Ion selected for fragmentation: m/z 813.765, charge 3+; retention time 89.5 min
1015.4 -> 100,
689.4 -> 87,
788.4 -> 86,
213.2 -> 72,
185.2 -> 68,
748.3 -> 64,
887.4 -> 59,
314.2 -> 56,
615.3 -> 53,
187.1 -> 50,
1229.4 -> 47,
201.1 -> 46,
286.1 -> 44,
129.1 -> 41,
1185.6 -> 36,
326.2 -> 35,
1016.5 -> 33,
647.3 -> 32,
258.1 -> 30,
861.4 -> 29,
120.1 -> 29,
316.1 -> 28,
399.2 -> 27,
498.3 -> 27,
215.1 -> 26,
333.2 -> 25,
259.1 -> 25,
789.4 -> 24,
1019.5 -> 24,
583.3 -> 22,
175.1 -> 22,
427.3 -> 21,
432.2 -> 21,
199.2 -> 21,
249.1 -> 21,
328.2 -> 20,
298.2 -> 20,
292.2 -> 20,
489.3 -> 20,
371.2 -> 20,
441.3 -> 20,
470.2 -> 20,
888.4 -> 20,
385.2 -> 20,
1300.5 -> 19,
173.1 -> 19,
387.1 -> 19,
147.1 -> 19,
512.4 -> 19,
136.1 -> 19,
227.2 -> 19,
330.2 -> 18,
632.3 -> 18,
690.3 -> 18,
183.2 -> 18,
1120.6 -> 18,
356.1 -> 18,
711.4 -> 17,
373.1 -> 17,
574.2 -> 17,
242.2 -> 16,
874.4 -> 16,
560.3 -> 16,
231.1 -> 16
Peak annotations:
| m/z | ion |
|---|---|
| 175.1 | y1 |
| 560.3 | y5 |
| 647.3 | y6 |
| 748.3 | y7 |
| 1019.5 | y10 |
| 1120.6 | y11 |
| 201.1 | b2 |
| 314.2 | b3 |
| 427.3 | b4 |
| 711.4 | b12(2+) |
| 258.1 | y2-H2O |
| 173.1 | a2 |
| 286.1 | a3 |
| 399.2 | a4 |
| 861.4 | y16(2+) or y8 |
| 136.1 | Y immonium |
Assignment: AEIIYQYPLDLTGTLTSNAVTR - 90%
PTMs: none; Formula: C109H175N27O36; Explained intensity: 25%; Bond coverage: 9 of 21; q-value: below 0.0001; From protein: Putative virion structural protein 20 (SPN3US_0167, G5DER0); Protein positions: 2-23; Protein's organism: Salmonella phage; Order not fixed by the main ion series: A1-E2, Y5-L11, G13-L15, N18-T21

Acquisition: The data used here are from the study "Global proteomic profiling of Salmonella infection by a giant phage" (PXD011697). Organism(s): Salmonella phage SPN3US. Sample details: material: cells; medium: M9CA medium with glucose. The peptides result from digestion with trypsin. Acquired on Orbitrap Fusion Lumos. Fragment masses are of low resolution, good to about 0.5 m/z.